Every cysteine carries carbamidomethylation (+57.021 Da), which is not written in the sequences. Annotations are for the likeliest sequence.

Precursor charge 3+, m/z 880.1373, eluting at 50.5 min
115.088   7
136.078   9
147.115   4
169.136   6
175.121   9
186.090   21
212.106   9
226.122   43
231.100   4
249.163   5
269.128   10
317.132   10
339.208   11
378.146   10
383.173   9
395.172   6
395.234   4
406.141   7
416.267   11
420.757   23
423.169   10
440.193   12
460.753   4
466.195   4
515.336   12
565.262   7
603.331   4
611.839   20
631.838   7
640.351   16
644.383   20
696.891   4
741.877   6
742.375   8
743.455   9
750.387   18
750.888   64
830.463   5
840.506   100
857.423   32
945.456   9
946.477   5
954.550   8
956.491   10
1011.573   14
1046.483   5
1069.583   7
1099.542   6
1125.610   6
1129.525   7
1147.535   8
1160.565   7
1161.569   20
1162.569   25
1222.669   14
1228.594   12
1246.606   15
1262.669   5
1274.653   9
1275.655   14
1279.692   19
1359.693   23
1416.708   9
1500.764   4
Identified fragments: 136.08 is Imm-Y, 175.12 is y1, 186.09 is b2, 212.11 is int PN, 269.13 is int GPN, 317.13 is b3, 383.17 is int PNGN, 416.27 is y3, 420.76 is y7++, 515.34 is y4, 565.26 is b10-H2O++, 603.33 is y11-NH3++, 611.84 is y11++, 631.84 is y12-NH3++, 640.35 is y12++, 644.38 is y5, 696.89 is y13++, 743.46 is y6, 840.51 is y7, 954.55 is y8, 1011.57 is y9, 1046.48 is b9, 1125.61 is y10, 1129.53 is b10-H2O, 1147.54 is b10, 1222.67 is y11, 1228.59 is b11-H2O, 1246.61 is b11, 1262.67 is y12-NH3, 1275.66 is y23-NH3++, 1279.69 is y12, 1359.69 is b12, 1416.71 is b13
ID: ANMYQSLHTTVIGPNGNPVEVQIR - 0.90
Monoisotopic mass: 2637.3333 Da; Mass error: +21.5 ppm; Explained intensity: 56%; Backbone bonds with an ion: 16 of 23; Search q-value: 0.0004; Observed mass: 2637.390 Da

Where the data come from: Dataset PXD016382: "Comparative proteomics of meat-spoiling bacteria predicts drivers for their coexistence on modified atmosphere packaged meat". Experimental condition: material: bacterial cells; medium: meat simulation medium; time: exponential growth phase. enzyme=trypsin. Note that the data were acquired on Q Exactive HF-X with HCD fragmentation.